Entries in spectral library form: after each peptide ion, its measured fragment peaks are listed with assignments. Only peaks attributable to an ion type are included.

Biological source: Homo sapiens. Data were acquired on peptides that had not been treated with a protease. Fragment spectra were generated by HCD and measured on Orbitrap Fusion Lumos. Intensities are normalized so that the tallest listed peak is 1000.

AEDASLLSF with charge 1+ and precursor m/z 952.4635
<peaks>
* 120.081|260 "Imm-F"
* 173.092|162 "a2"
* 201.087|229 "b2"
* 253.118|204 "y2"
* 254.150|520 "internal ASL-H2O"
* 256.092|214 "internal DAS-H2O"
* 272.160|153 "internal ASL"
* 274.103|273 "internal DAS"
* 314.207|178 "internal SLL"
* 316.114|1000 "b3"
* 385.244|144 "internal ASLL"
* 387.150|426 "b4"
* 387.188|125 "internal DASL"
* 456.173|401 "b5-H2O"
* 474.184|505 "b5"
* 559.272|277 "a6"
* 569.257|568 "b6-H2O"
* 587.269|381 "b6"
* 682.341|132 "b7-H2O"
</peaks>
Assignment confidence: 0.99

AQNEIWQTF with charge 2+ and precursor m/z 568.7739
<peaks>
* 120.081|777 "Imm-F"
* 159.092|444 "Imm-W"
* 166.086|1000 "y1"
* 183.076|236 "b2-NH3"
* 200.103|525 "b2"
* 226.082|128 "internal NE-H2O"
* 243.109|122 "internal QN"
* 244.093|373 "internal NE"
* 249.123|172 "y2-H2O"
* 267.134|726 "y2"
* 314.146|191 "b3"
* 315.146|427 "internal WQ"
* 357.177|558 "internal NEI"
* 377.182|335 "y3-H2O"
* 416.192|146 "internal WQT"
* 426.161|169 "b4-NH3"
* 443.189|470 "b4"
* 528.279|133 "a5"
* 539.249|182 "b5-NH3"
* 556.273|371 "b5"
* 563.263|207 "y4-H2O"
* 581.272|94 "y4"
* 742.351|212 "b6"
* 870.414|129 "b7"
* 919.434|118 "y7-H2O"
</peaks>
Assignment confidence: 0.99

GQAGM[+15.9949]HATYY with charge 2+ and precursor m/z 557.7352
<peaks>
* 110.072|86 "Imm-H"
* 129.066|208 "internal AG"
* 136.076|1000 "Imm-Y"
* 169.061|582 "b2-NH3"
* 182.081|670 "y1"
* 186.087|841 "b2"
* 237.123|117 "internal TY-CO"
* 257.124|135 "b3"
* 265.118|68 "internal TY"
* 345.144|398 "y2"
* 413.160|176 "internal AGM[+15.9949]H"
* 641.284|59 "a7"
* 654.287|114 "y5"
* 669.278|114 "b7"
* 706.327|138 "b8-CH4SO"
* 752.316|216 "b8-H2O"
* 770.325|356 "b8"
* 858.344|131 "y7"
* 865.384|227 "y8-CH4SO"
* 869.390|164 "b9-CH4SO"
* 905.396|79 "a9"
* 911.371|115 "y8-H2O"
* 915.377|127 "b9-H2O"
* 929.382|562 "y8"
* 933.390|224 "b9"
</peaks>
Assignment confidence: 0.99

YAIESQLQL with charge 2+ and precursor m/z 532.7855
<peaks>
* 132.102|623 "y1"
* 136.076|745 "Imm-Y"
* 207.113|305 "a2"
* 235.108|537 "b2"
* 242.150|1000 "y2-H2O"
* 243.134|985 "y2-NH3"
* 260.160|295 "y2"
* 327.129|181 "internal ESQ-H2O"
* 329.182|131 "internal SQL"
* 345.140|118 "internal ESQ"
* 348.192|266 "b3"
* 356.218|148 "y3-NH3"
* 458.224|173 "internal IESQ"
* 477.234|338 "b4"
* 564.269|98 "b5"
* 664.332|120 "a6"
* 674.317|335 "b6-H2O"
* 692.325|719 "b6"
* 787.404|121 "b7-H2O"
* 805.409|292 "b7"
</peaks>
Assignment confidence: 0.99